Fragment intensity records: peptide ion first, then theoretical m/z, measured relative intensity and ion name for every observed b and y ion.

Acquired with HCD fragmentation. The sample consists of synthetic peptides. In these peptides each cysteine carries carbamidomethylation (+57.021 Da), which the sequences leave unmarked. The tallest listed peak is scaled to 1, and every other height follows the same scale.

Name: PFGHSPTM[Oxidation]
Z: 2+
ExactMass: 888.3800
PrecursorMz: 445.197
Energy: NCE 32
mzs: [166.0532, 220.1080, 245.1284, 263.6241, 267.1009, 302.1499, 312.1505, 362.6743, 364.1537, 439.2088, 451.1857, 526.2408, 588.2446, 623.2936, 645.2661, 724.3413, 792.3345]
intensities: [1.00, 0.02, 0.12, 0.07, 0.42, 0.07, 0.05, 0.10, 0.72, 0.16, 0.31, 0.47, 0.07, 0.05, 0.16, 0.06, 0.23]
ann: ["y1", "b4^2", "b2", "b5^2", "y2", "b3", "b6^2", "b7^2", "y3", "b4", "y4", "b5", "y5", "b6", "y6", "b7", "y7"]

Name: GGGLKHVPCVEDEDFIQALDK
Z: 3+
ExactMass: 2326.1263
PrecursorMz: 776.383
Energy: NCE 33
mzs: [115.0502, 147.1128, 172.0717, 262.1397, 285.1557, 325.1927, 373.7190, 375.2238, 413.2507, 446.2609, 453.7343, 503.2686, 550.3096, 567.7899, 574.3195, 625.3033, 649.3780, 687.4036, 689.8246, 746.4308, 747.3381, 820.8723, 834.4720, 839.8851, 877.4143, 889.4193, 906.4614, 941.4436, 949.4989, 1005.5298, 1078.5415, 1134.5724, 1135.5597, 1193.5685, 1322.6111, 1421.6794]
intensities: [0.03, 0.12, 0.01, 0.26, 0.07, 0.02, 0.06, 0.17, 0.04, 0.35, 0.30, 0.13, 0.12, 0.10, 0.30, 0.18, 1.00, 0.21, 0.04, 0.01, 0.17, 0.09, 0.19, 0.11, 0.04, 0.01, 0.08, 0.01, 0.21, 0.07, 0.14, 0.01, 0.01, 0.24, 0.18, 0.06]
ann: ["b2", "y1", "b3", "y2", "b4", "b7^2", "b8^2", "y3", "b5", "y4", "b9^2", "b10^2", "b6", "b11^2", "y5", "b12^2", "b7", "y6", "b13^2", "b8", "b14^2", "b15^2", "y7", "y14^2", "b16^2", "y15^2", "b9", "b17^2", "y8", "b10", "y9", "b11", "y20^2", "y10", "y11", "y12"]

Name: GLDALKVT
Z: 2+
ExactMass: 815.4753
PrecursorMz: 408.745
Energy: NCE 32
mzs: [120.0655, 171.1128, 219.1339, 286.1397, 347.2289, 357.1768, 460.3130, 470.2609, 531.3501, 646.3770, 697.4243]
intensities: [0.41, 1.00, 0.09, 0.68, 0.66, 0.24, 0.26, 0.07, 0.19, 0.56, 0.11]
ann: ["y1", "b2", "y2", "b3", "y3", "b4", "y4", "b5", "y5", "y6", "b7"]

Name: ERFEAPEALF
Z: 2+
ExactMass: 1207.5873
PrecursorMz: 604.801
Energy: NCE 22
mzs: [166.0863, 279.1703, 350.2074, 365.6796, 430.2009, 465.7194, 522.2615, 562.2620, 576.3028, 633.2991, 647.3399, 859.3945, 930.4316, 1043.5156]
intensities: [0.27, 0.20, 0.02, 0.01, 0.09, 0.84, 0.42, 0.03, 0.09, 0.16, 0.01, 0.17, 1.00, 0.38]
ann: ["y1", "y2", "y3", "b6^2", "b7^2", "b8^2", "b9^2", "b4", "y5", "b5", "y6", "b7", "b8", "b9"]

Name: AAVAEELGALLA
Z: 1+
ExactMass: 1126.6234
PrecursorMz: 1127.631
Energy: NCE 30
mzs: [242.1499, 313.1870, 442.2296, 571.2722, 684.3563, 741.3777, 812.4149, 925.4989]
intensities: [0.22, 0.25, 0.20, 0.69, 0.22, 0.66, 1.00, 0.21]
ann: ["b3", "b4", "b5", "b6", "b7", "b8", "b9", "b10"]

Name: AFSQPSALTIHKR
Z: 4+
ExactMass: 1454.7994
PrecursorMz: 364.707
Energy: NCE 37
mzs: [175.1190, 219.1128, 220.6400, 277.1821, 303.2139, 306.1448, 327.7059, 384.2480, 419.7665, 440.2728, 463.2825, 553.3569, 654.4045, 767.4886, 838.5258, 925.5578]
intensities: [1.00, 0.27, 0.20, 0.06, 0.25, 0.07, 0.12, 0.06, 0.03, 0.57, 0.03, 0.36, 0.54, 0.19, 0.07, 0.11]
ann: ["y1", "b2", "y3^2", "y4^2", "y2", "b3", "y5^2", "y6^2", "y7^2", "y3", "y8^2", "y4", "y5", "y6", "y7", "y8"]

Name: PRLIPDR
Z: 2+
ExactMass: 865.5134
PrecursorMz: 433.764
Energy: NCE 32
mzs: [175.1190, 254.1611, 346.7081, 367.2452, 385.2376, 387.1987, 480.3293, 500.2827, 577.3820, 613.3668, 692.4090]
intensities: [1.00, 0.23, 0.02, 0.08, 0.06, 0.19, 0.31, 0.10, 0.02, 0.38, 0.58]
ann: ["y1", "b2", "b6^2", "b3", "y6^2", "y3", "b4", "y4", "b5", "y5", "b6"]

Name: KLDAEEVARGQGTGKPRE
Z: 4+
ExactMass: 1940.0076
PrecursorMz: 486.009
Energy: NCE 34
mzs: [148.0604, 242.1863, 265.1583, 293.6690, 304.1616, 344.1928, 357.2133, 372.7036, 401.2143, 419.2337, 428.2504, 462.2479, 465.2436, 505.2621, 528.9412, 535.2855, 543.2941, 557.2930, 567.2834, 578.8127, 586.3307, 599.3148, 604.9781, 627.8255, 628.3469, 678.3493, 686.3356, 687.3784, 692.8682, 706.8600, 744.3999, 757.3895, 770.9075, 785.4039, 792.9081, 850.4215, 856.4411, 929.4799]
intensities: [0.10, 0.09, 0.01, 0.06, 0.03, 0.04, 0.06, 0.04, 1.00, 0.13, 0.06, 0.12, 0.03, 0.13, 0.22, 0.03, 0.13, 0.10, 0.45, 0.58, 0.30, 0.14, 0.28, 0.13, 0.68, 0.07, 0.10, 0.06, 0.77, 0.07, 0.07, 0.52, 0.01, 0.03, 0.42, 0.39, 0.01, 0.03]
ann: ["y1", "b2", "y4^2", "y5^2", "y2", "y6^2", "b3", "y7^2", "y3", "y12^3", "b4", "y13^3", "y9^2", "y14^3", "y15^3", "b10^2", "y10^2", "b5", "y16^3", "y11^2", "y5", "b11^2", "y17^3", "b12^2", "y12^2", "b13^2", "b6", "y6", "y13^2", "b14^2", "y7", "y14^2", "b15^2", "b7", "y15^2", "y16^2", "b8", "y9"]

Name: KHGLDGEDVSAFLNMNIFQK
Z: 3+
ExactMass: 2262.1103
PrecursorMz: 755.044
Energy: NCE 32
mzs: [147.1128, 266.1612, 275.1714, 325.1870, 422.2398, 426.6960, 476.2302, 519.7462, 535.3239, 551.2936, 555.2647, 628.7990, 649.3668, 656.8395, 685.3409, 737.3577, 742.3624, 780.4073, 852.3846, 894.4502, 951.4531, 1007.5342, 1038.4851, 1109.5222, 1154.6027, 1225.6398, 1256.5906, 1312.6719]
intensities: [0.37, 0.06, 0.17, 0.06, 0.56, 0.39, 0.12, 0.23, 0.15, 0.07, 0.46, 0.30, 0.38, 0.06, 0.24, 0.15, 0.06, 0.34, 0.46, 1.00, 0.25, 0.51, 0.15, 0.65, 0.27, 0.08, 0.30, 0.10]
ann: ["y1", "b2", "y2", "y5^2", "y3", "b8^2", "b9^2", "b10^2", "y4", "b5", "b11^2", "b12^2", "y5", "y11^2", "b13^2", "b7", "b14^2", "y6", "b8", "y7", "b9", "y8", "b10", "b11", "y9", "y10", "b12", "y11"]

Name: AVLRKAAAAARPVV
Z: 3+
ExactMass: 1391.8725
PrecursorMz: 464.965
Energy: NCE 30
mzs: [118.0863, 171.1128, 314.2074, 320.2187, 355.7372, 391.2558, 426.7743, 440.2980, 470.3085, 541.3456, 555.3488, 568.3929, 611.8907, 612.3828, 638.4041, 639.4301, 661.4250, 683.4199, 710.4672, 754.4570, 781.5043, 825.4941]
intensities: [0.05, 0.14, 0.04, 0.13, 0.12, 0.05, 0.02, 0.02, 0.05, 0.30, 0.06, 0.09, 0.81, 1.00, 0.11, 0.11, 0.12, 0.30, 0.08, 0.13, 0.03, 0.03]
ann: ["y1", "b2", "y3", "b6^2", "b7^2", "b8^2", "b9^2", "b4", "y4", "y5", "y11^2", "b5", "y12^2", "y6", "b13^2", "b6", "y13^2", "y7", "b7", "y8", "b8", "y9"]

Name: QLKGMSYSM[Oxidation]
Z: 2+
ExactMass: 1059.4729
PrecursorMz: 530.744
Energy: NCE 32
mzs: [166.0532, 242.1499, 253.0853, 416.1486, 427.2664, 558.3068, 645.3389, 808.4022, 819.3375, 895.4342]
intensities: [1.00, 0.02, 0.53, 0.02, 0.02, 0.03, 0.03, 0.05, 0.06, 0.07]
ann: ["y1", "b2", "y2", "y3", "b4", "b5", "b6", "b7", "y7", "b8"]

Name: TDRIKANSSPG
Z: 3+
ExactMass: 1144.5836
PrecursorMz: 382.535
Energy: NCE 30
mzs: [173.0921, 217.0819, 307.6847, 343.2032, 373.1830, 400.2247, 443.7407, 486.2671, 487.2567, 614.3621, 685.3992, 799.4421]
intensities: [1.00, 0.04, 0.01, 0.02, 0.18, 0.05, 0.08, 0.15, 0.09, 0.09, 0.05, 0.04]
ann: ["y2", "b2", "b5^2", "b6^2", "b3", "b7^2", "b8^2", "b4", "b9^2", "b5", "b6", "b7"]